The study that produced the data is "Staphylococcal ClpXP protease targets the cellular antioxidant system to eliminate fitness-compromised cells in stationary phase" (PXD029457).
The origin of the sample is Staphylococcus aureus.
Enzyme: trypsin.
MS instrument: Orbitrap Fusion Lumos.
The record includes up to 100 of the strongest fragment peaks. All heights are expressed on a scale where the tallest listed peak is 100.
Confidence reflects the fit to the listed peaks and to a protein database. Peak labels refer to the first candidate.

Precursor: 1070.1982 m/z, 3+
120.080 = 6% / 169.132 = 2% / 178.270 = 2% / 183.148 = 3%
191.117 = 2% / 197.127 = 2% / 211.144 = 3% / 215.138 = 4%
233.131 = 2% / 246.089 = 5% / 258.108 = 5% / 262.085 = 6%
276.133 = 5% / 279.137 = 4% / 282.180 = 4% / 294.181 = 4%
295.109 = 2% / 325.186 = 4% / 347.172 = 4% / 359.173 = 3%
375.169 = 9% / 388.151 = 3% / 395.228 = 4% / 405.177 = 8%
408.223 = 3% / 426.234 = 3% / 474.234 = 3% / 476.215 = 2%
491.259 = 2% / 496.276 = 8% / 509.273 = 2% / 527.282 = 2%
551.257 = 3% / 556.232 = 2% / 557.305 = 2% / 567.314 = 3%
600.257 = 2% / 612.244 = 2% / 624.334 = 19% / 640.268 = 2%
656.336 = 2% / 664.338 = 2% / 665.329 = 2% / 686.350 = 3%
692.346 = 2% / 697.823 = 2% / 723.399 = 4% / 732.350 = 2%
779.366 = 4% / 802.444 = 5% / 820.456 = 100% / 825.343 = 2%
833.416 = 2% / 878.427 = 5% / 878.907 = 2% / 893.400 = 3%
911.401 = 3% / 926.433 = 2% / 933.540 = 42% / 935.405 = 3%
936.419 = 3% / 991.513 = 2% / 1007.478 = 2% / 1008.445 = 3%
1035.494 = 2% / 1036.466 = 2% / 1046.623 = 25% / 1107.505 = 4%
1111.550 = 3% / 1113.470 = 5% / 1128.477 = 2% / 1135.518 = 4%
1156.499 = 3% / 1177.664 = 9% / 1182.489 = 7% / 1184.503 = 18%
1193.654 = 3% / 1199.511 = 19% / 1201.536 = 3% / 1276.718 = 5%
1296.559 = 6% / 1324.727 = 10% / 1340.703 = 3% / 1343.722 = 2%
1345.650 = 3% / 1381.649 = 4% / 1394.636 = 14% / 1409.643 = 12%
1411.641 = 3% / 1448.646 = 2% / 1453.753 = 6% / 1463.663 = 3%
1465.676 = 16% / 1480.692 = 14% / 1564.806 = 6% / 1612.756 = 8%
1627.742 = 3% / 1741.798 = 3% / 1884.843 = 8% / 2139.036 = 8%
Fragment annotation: 120.080: imm(F), 169.132: internal-PV-CO, 183.148: internal-PI-CO, 197.127: internal-PV, 211.144: internal-PI, 258.108: internal-QE, 262.085: b2, 276.133: internal-FQ, 282.180: internal-API, 294.181: y2, 325.186: internal-PVGA, 347.172: a3, 375.169: b3, 395.228: y3, 405.177: internal-FQE, 426.234: internal-PVGAT, 474.234: b4, 476.215: internal-AFQE, 496.276: y4, 527.282: internal-PVGATT, 556.232: b11-NH3^2, 557.305: internal-PIAFQ, 567.314: y5, 600.257: b12^2, 624.334: y6, 640.268: b13-NH3^2, 686.350: internal-PIAFQE, 723.399: y7, 802.444: y8-H2O, 820.456: y8, 933.540: y9, 1046.623: y10, 1128.477: b11, 1135.518: b12-CH4SO, 1177.664: y11, 1182.489: b12-NH3, 1199.511: b12, 1296.559: b13, 1324.727: y12, 1345.650: b14-CH4SO, 1381.649: a14, 1409.643: b14, 1453.753: y13, 1463.663: b15-NH3, 1480.692: b15, 1564.806: y14-NH3, 1627.742: b16, 1884.843: b18
Call: M[Oxidation]NIVNGGSHSDAPIAFQEFMILPVGATTFK - secure
PTMs: oxidation on M1
Calculated mass: 3207.5733 Da
Error: -0.2 ppm
Cleavages seen: 21 of 29
Measured neutral mass: 3207.573 Da
Peptide ends: one end was not made by the enzyme
Order not shown by the fragments: M1-N2, N5-D11, F29-K30